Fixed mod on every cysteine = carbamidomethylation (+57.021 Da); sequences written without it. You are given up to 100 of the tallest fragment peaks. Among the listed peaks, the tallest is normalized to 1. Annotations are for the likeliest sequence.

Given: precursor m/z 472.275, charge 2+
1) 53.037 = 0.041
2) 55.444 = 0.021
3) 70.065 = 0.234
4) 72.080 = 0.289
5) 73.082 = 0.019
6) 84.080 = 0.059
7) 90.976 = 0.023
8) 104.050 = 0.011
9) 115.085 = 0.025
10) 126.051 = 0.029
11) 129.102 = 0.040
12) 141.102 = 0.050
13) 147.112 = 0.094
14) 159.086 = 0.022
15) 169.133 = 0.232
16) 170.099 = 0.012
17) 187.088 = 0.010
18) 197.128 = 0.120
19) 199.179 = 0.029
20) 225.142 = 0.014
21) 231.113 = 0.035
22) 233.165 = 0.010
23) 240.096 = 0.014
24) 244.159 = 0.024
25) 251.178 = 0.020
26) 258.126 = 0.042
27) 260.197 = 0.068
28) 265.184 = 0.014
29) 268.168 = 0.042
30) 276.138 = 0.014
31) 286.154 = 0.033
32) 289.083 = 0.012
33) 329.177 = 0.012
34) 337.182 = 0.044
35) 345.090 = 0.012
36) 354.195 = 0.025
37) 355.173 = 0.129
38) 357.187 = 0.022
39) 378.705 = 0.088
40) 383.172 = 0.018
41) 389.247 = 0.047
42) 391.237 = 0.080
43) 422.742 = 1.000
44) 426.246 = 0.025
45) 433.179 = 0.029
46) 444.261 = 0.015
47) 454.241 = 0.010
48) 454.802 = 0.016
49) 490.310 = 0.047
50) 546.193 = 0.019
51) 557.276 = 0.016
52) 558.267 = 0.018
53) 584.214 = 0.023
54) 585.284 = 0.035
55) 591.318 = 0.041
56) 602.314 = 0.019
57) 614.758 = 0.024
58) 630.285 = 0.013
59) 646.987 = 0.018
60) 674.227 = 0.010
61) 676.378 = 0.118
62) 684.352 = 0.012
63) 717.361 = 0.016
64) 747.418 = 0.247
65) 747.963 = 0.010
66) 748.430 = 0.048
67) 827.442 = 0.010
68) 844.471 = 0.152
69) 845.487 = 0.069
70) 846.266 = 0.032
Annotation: y(1) +K at 147.112, y(2) +L at 260.197, y(3) +M at 391.237, y(4) +V at 490.310, y(5) +W at 676.378, y(6) +A at 747.418, y(7) +P at 844.471, y(7)²⁺ at 422.742, b(2) +VP at 197.128, b(3) +A at 268.168, b(4) +W at 454.241, b(6) +VM at 684.352, y(1)-H2O at 129.102, y(7)-NH3 at 827.442, a(2) at 169.133, a(4) at 426.246, int(VM) at 231.113, int(WV) at 286.154, int(PAW) at 355.173, int(PAWVM) at 585.284, immonium P at 70.065, immonium V at 72.080, immonium K-NH3 at 84.080, immonium M at 104.050
Suggested sequence: VPAWVMLK [99%]
Monoisotopic mass: 942.5361 Da
Bonds covered: 7 of 7
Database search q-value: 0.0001
Protein match: Large ribosomal subunit protein eL39 (rpl39E, I3R0V8)
Location: 22-29
Organism: Haloferax mediterranei
Precursor neutral mass: 942.535 Da
Order not shown by the fragments: none

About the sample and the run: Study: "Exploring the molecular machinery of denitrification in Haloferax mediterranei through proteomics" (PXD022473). The sample comes from Haloferax mediterranei ATCC 33500. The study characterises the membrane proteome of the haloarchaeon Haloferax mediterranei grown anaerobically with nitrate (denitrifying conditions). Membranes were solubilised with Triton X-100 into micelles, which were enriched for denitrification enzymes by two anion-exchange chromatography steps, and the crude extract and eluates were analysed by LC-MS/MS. Recorded for this sample: strain: R-4 (ATCC 33500); material: membrane fraction (detergent micelles); genotype: wild type; treatment: anaerobic with 50 mM nitrate (denitrifying); time: 6 days anaerobic incubation; medium: 20% salt water with 0.5% yeast extract; extract: Triton X-100 solubilised membrane proteins; method: reversed-phase peptide LC, positive ESI QTOF, Auto MS/MS. Proteolysis: trypsin. MS2 fragmentation method: CID.